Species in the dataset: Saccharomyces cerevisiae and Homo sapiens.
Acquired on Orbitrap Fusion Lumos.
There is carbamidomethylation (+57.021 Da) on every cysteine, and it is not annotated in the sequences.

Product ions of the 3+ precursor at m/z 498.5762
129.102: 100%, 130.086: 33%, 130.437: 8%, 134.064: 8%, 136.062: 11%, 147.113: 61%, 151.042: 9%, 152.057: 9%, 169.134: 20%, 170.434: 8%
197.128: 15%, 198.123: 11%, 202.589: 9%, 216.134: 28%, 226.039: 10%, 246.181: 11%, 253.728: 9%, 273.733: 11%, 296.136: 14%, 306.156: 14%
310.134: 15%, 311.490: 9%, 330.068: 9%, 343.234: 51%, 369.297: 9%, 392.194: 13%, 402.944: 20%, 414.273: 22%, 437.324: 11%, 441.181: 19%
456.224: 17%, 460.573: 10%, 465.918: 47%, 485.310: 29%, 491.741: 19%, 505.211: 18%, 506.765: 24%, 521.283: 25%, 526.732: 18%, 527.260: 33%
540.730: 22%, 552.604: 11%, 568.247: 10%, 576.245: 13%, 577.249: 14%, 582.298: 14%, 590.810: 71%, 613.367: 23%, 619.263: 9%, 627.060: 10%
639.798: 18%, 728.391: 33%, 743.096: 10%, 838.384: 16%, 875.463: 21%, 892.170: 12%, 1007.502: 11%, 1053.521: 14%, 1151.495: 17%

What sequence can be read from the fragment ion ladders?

The precursor ion at m/z 498.5762 carries charge 3+, so its neutral mass is 1492.707 Da.

With water plus a proton (19.018) as the starting point, the y ladder from the C-terminus reads:
y1 147.113: +128.095 = K
y2 246.181: +99.068 = V
y3 343.234: +97.053 = P
y4 414.273: +71.039 = A
y5 485.310: +71.037 = A
y6 613.367: +128.057 = Q
y7 728.391: +115.024 = D
y8 875.463: +147.072 = F
Remaining mass between the last y ion and MH+: 618.25 = residues not identified by this step

The b ladder begins at 1.007 (a proton) and is read from the N-terminus:
b2 216.134: +215.127 = a mass that would fit K + S
b? 619.263: +403.129 = residues not identified by this step
b? 1151.495: +532.232 = residues not identified by this step
Interval from the last b ion to the full peptide (MH+ less H2O): 324.21 = residues not identified by this step

Reading, N- to C-terminus: <215.127><403.129>FDQAAPVK (unresolved stretches are given as masses).

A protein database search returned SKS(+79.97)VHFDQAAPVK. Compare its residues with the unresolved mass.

Gap 215.127 -> SK (215.127)
Gap 403.129 -> S(+79.97)VH (403.126)
Its calculated mass is 1492.708 Da, and the precursor gives 1492.707.

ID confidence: 99%
Peak annotations: 147.113 [y1+], 246.181 [y2+], 343.234 [y3+], 414.273 [y4+], 485.310 [y5+], 613.367 [y6+], 728.391 [y7+], 875.463 [y8+], 506.765 [y9++], 639.798 [y11++], 216.134 [b2+], 619.263 [b5+], 310.134 [b5++], 441.181 [b7++], 505.211 [b8++], 540.730 [b9++], 1151.495 [b10+], 576.245 [b10++], 129.102 [y1-H2O+], 130.086 [y1-NH3+], 590.810 [y11-H3PO4++], 198.123 [b2-H2O+], 521.283 [b5-H3PO4+], 392.194 [b7-H3PO4++], 456.224 [b8-H3PO4++], 491.741 [b9-H3PO4++], 1053.521 [b10-H3PO4+], 527.260 [b10-H3PO4++], 465.918 [parent-H3PO4+++], 169.134 [PV-CO internal], 197.128 [PV internal]